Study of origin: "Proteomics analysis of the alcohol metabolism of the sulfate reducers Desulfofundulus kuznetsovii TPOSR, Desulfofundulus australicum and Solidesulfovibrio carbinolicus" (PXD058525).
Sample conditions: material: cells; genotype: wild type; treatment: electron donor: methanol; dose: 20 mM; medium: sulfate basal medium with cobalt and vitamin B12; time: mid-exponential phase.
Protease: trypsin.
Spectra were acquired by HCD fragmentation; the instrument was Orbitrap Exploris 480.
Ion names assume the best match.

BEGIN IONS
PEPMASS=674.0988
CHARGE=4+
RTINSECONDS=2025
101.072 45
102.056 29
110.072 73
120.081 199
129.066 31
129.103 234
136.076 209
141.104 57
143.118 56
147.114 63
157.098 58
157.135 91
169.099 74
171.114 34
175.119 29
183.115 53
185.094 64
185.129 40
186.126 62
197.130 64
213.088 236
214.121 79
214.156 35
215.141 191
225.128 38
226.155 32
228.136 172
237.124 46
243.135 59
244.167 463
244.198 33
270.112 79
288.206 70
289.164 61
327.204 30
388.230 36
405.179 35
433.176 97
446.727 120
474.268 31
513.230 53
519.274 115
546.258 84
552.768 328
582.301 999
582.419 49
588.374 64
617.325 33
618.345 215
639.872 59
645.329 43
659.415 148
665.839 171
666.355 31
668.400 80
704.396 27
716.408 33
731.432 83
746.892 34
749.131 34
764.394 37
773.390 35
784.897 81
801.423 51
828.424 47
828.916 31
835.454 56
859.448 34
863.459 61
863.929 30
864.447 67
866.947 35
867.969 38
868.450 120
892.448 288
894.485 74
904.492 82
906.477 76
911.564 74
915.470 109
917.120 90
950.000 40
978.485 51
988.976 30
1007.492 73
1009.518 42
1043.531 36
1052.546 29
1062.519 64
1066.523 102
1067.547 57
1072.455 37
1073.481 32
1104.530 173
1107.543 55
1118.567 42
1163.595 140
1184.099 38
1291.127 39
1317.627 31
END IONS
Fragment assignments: 110.072 [imm(H)], 129.103 [a2], 136.076 [imm(Y)], 147.114 [y1], 157.098 [b2], 186.126 [a3], 214.121 [b3], 244.167 [y4^2+], 327.204 [b4], 588.374 [y5], 659.415 [y6], 764.394 [y15-NH3^2+], 801.423 [y16^2+], 864.447 [b9], 866.947 [y17^2+], 906.477 [y18-H2O^2+], 915.470 [y18^2+], 1043.531 [y21-NH3^2+], 1184.099 [y23^2+], 1317.627 [b14-H2O]
Leading candidate: GVGLTYATTPMGADHTAGYAVATNILK (prob. 90%)
Precursor mass error: +4.8 ppm
Share of listed intensity explained: 22%
Bond coverage: 10 of 26
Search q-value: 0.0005
Source protein: Aldehyde ferredoxin oxidoreductase (C3Y92_00790, A0A4V0YQC8)
Location: 427-453
Stretches of unproven order: G1-V2, T5-T9, G12-V21, N24-L26